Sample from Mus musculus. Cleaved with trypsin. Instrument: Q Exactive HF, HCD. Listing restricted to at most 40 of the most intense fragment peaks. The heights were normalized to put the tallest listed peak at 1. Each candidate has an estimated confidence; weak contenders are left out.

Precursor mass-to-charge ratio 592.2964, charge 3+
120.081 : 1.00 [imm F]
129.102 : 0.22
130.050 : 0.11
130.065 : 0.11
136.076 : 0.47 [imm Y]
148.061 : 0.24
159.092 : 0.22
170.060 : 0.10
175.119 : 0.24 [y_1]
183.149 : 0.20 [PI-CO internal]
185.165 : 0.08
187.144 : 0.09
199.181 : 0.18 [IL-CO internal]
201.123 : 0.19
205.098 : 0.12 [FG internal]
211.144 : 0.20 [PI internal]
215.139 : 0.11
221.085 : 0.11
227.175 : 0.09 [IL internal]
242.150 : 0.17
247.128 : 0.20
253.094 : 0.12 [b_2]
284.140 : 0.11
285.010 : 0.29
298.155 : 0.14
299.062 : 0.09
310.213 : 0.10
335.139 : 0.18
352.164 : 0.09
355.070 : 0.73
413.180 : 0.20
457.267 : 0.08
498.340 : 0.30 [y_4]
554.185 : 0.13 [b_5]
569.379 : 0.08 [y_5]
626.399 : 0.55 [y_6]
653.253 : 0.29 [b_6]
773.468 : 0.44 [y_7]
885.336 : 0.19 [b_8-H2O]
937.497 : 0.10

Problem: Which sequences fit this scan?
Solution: DHADDVYSVFGAPILR
Chance of being right: 0.99

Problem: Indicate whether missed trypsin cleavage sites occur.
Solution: The peptide contains none.

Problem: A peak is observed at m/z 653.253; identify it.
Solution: The signal at m/z 653.253 corresponds to b_6, namely the first 6 residues (DHADDV), charge 1+.